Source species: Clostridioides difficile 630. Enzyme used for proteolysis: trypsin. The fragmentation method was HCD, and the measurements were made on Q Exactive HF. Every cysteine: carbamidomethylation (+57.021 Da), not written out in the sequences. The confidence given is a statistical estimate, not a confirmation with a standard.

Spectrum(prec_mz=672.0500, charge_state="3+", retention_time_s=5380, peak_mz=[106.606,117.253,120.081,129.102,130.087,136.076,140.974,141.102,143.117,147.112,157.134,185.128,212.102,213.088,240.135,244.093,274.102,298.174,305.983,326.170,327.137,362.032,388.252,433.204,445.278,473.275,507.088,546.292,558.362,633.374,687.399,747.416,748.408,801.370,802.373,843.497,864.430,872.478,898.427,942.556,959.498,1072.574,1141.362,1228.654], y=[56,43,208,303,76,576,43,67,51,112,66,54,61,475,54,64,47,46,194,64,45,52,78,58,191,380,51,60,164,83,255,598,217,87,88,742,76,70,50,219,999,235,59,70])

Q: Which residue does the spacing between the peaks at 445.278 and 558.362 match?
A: Observed 113.084, residue mass 113.084, matched to leucine or isoleucine (L/I).

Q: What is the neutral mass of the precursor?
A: Using (m/z − 1.00728) × 3, the mass is 2013.128 Da.

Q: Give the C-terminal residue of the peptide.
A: K = lysine.

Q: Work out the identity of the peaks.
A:
m/z 147.112: y_1
m/z 388.252: y_4
m/z 445.278: y_5
m/z 558.362: y_6
m/z 687.399: y_7
m/z 843.497: y_9
m/z 942.556: y_10
m/z 633.374: b_5
m/z 747.416: b_6
m/z 959.498: b_8
m/z 1072.574: b_9
m/z 1228.654: b_11
m/z 129.102: y_1-H2O
m/z 130.087: y_1-NH3
m/z 157.134: internal-AL-CO
m/z 185.128: internal-AL
m/z 212.102: internal-NP
m/z 213.088: internal-PD
m/z 326.170: internal-PDI
m/z 136.076: immonium Y

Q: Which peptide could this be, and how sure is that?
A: LRVYTNPDIVGVELGGALK
Confidence: 99%
Could also be: n/a